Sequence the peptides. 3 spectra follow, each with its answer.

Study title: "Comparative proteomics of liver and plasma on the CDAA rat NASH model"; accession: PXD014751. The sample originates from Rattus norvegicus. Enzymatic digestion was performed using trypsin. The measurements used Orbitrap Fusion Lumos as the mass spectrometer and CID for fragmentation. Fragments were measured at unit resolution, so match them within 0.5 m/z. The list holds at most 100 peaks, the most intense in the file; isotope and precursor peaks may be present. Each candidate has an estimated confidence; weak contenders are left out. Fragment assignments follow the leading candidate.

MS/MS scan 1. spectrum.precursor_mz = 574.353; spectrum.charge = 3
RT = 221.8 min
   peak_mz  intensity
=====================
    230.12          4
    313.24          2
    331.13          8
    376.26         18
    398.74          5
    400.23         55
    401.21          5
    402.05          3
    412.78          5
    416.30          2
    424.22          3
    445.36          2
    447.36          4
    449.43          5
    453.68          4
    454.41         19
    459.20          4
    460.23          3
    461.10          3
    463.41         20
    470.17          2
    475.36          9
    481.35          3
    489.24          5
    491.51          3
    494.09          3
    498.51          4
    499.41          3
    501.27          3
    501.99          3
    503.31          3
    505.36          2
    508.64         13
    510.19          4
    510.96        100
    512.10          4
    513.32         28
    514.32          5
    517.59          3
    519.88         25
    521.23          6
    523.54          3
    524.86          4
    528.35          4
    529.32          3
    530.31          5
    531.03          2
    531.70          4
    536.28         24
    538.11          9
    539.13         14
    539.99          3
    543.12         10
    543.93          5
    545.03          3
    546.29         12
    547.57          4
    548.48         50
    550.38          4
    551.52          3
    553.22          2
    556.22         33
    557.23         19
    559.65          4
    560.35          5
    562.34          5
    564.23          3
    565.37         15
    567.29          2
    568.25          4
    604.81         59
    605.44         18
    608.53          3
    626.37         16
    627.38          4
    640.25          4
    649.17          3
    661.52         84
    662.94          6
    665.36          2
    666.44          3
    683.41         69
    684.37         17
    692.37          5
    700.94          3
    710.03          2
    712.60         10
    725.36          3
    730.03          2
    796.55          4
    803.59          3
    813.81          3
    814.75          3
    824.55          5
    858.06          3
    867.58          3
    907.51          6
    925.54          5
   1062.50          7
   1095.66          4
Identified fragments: {"400.23": "y4", "401.21": "y4 M+1", "454.41": "b7-H2O(2+)", "463.41": "b7(2+)", "510.96": "b8-H2O(2+)", "513.32": "y5", "514.32": "y5 M+1", "519.88": "b8(2+)", "548.48": "b9(2+)", "604.81": "b10(2+)", "626.37": "y6", "627.38": "y6 M+1", "661.52": "b11(2+)", "683.41": "y7", "684.37": "y7 M+1", "725.36": "b5", "824.55": "b6", "925.54": "b7", "1095.66": "b9"}
Peptide: [+229.1629]-VGLPEVTLGILPGAR
Chance of being right: 0.99
Runners-up: n/a
Modifications: a TMT 6/10/11-plex tag on the N-terminus | Monoisotopic mass: 1720.0450 Da | Matched intensity: 56% | Measured neutral mass: 1720.037 Da

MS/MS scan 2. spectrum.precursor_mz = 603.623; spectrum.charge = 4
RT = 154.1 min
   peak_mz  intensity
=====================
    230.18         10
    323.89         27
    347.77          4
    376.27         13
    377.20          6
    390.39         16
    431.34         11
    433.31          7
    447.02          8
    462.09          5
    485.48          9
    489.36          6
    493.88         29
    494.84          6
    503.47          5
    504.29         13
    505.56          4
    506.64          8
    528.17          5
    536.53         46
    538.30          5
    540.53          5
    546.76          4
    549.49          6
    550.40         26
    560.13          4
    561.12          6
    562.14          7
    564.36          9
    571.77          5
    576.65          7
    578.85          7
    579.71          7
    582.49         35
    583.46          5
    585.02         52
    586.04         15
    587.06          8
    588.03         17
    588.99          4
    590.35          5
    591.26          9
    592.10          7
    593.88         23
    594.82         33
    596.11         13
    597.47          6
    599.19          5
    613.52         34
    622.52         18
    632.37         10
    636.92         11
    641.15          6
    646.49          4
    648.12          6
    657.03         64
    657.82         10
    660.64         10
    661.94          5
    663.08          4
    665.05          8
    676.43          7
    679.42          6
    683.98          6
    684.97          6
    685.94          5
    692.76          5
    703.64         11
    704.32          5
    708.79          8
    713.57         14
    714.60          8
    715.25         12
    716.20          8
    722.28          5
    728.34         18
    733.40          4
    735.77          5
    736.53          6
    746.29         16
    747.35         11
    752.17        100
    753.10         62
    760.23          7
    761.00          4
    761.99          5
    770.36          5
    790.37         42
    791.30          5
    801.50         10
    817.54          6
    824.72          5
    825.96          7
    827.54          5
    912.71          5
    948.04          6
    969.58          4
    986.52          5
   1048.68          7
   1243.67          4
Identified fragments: {"376.27": "y1", "431.34": "y4(2+)", "433.31": "y2", "493.88": "b6(2+)", "504.29": "y3", "536.53": "y6(2+)", "550.40": "b7(2+)", "585.02": "y7(2+) or b8-H2O(2+)", "593.88": "b8(2+)", "613.52": "y8(2+)", "622.52": "b9(2+)", "636.92": "b13(3+)", "657.03": "y9(2+)", "660.64": "b14(3+)", "713.57": "y10(2+)", "969.58": "b6-NH3", "986.52": "b6", "1243.67": "b9"}
Peptide: [+229.1629]-LREMLNISGPPLK[+229.1629]AGK[+229.1629]
Chance of being right: 0.99
Runners-up: n/a
Modifications: a TMT 6/10/11-plex tag on the N-terminus, a TMT 6/10/11-plex tag on K13 and a TMT 6/10/11-plex tag on K16 | Monoisotopic mass: 2410.4703 Da | Matched intensity: 31% | Measured neutral mass: 2410.463 Da

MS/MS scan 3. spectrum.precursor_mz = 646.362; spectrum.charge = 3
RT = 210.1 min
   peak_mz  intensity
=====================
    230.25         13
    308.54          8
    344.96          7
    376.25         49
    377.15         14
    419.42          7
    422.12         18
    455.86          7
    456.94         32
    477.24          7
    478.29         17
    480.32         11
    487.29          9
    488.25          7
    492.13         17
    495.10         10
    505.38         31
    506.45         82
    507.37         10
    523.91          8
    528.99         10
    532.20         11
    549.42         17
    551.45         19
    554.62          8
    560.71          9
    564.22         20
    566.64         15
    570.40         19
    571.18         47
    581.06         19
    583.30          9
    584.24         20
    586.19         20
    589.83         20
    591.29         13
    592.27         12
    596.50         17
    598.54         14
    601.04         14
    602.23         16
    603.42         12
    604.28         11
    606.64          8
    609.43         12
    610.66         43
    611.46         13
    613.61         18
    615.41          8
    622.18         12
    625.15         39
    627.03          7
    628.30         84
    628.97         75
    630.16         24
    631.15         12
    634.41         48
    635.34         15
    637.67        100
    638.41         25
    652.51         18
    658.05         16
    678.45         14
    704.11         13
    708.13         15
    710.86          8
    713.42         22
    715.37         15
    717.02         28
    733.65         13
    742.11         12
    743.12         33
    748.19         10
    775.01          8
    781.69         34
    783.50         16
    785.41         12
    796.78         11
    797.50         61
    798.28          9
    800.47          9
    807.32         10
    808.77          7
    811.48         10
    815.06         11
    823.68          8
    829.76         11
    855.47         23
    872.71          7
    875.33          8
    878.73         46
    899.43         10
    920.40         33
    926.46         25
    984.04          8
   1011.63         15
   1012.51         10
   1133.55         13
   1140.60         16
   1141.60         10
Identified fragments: {"376.25": "y1", "377.15": "y1 M+1", "419.42": "b6-H2O(2+)", "456.94": "b7(2+)", "487.29": "y2-H2O", "505.38": "y2", "506.45": "b8(2+)", "571.18": "b9(2+)", "634.41": "y3", "635.34": "y3 M+1", "652.51": "b10(2+)", "713.42": "b4", "717.02": "b11(2+)", "781.69": "b12(2+)", "797.50": "y4", "855.47": "b6", "926.46": "y5", "1011.63": "b8", "1012.51": "b8 M+1", "1140.60": "b9", "1141.60": "b9 M+1"}
Peptide: [+229.1629]-WLLAAAGVEYEEK[+229.1629]
Chance of being right: 0.90
Runners-up: n/a
Modifications: a TMT 6/10/11-plex tag on the N-terminus and a TMT 6/10/11-plex tag on K13 | Monoisotopic mass: 1936.0712 Da | Matched intensity: 31% | Measured neutral mass: 1936.064 Da